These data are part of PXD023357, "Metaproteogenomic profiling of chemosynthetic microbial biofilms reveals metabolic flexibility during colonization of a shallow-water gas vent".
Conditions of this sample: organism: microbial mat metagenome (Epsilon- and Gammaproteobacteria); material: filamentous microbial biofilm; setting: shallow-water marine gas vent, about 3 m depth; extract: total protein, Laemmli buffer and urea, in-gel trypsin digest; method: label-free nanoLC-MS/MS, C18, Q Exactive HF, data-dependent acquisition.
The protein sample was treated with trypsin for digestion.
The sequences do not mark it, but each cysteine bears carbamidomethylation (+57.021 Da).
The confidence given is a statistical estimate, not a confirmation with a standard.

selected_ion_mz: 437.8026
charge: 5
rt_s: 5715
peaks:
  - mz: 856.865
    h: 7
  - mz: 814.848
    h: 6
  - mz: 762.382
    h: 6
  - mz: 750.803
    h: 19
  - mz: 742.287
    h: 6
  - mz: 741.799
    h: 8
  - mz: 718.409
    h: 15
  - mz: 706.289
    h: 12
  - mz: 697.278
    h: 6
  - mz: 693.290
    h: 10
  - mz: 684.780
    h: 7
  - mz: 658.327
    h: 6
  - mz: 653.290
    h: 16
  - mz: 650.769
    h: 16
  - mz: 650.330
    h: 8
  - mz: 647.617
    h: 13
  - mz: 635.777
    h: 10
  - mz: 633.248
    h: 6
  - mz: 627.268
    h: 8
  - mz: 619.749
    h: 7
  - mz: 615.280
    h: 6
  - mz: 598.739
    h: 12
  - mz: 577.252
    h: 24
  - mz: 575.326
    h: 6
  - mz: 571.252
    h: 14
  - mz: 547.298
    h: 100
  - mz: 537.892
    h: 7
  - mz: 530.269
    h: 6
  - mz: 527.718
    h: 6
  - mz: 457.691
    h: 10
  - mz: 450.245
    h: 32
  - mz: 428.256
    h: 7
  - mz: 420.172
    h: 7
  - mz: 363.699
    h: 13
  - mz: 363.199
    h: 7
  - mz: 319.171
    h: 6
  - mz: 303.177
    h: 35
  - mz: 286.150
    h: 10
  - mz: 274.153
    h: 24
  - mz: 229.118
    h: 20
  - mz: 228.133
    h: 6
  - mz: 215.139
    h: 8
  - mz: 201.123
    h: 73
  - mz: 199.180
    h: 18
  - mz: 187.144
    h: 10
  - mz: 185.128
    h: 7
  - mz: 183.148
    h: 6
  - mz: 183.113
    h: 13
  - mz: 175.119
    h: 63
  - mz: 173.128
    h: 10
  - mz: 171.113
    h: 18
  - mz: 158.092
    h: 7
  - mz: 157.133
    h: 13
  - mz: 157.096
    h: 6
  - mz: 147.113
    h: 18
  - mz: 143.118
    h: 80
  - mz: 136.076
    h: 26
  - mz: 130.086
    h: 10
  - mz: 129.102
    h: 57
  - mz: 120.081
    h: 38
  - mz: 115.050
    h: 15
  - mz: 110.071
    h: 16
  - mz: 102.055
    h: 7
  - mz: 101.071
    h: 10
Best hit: GGLDLTKDDENINSQPFQR with a calcium ion in place of two protons (+37.947 Da); the site is not settled (90%)
Neutral mass: 2183.977 Da
Peak assignments: y1 at 175.119; y2 at 303.177; y3 at 450.245; y4 at 547.298; y4^2+ at 274.153; y6 at 762.382; y10^2+ at 635.777; y11^2+ at 693.290; y12^2+ at 750.803; y13^2+ at 814.848; y14^3+ at 577.252; y16^3+ at 653.290; b2 at 115.050; b3 at 228.133; b11^2+ at 598.739; y1-17 at 158.092; y2-17 at 286.150; y4-17 at 530.269; y5-17 at 658.327; y10-17^2+ at 627.268; y11-17^2+ at 684.780; y12-18^2+ at 741.799; y12-17^2+ at 742.287; y14-17^2+ at 856.865; internal GL-28 at 143.118; internal GL at 171.113; internal LT-28 at 187.144; internal LD-28 at 201.123; internal LT at 215.139; internal LD at 229.118; imm. Q at 101.071; imm. F at 120.081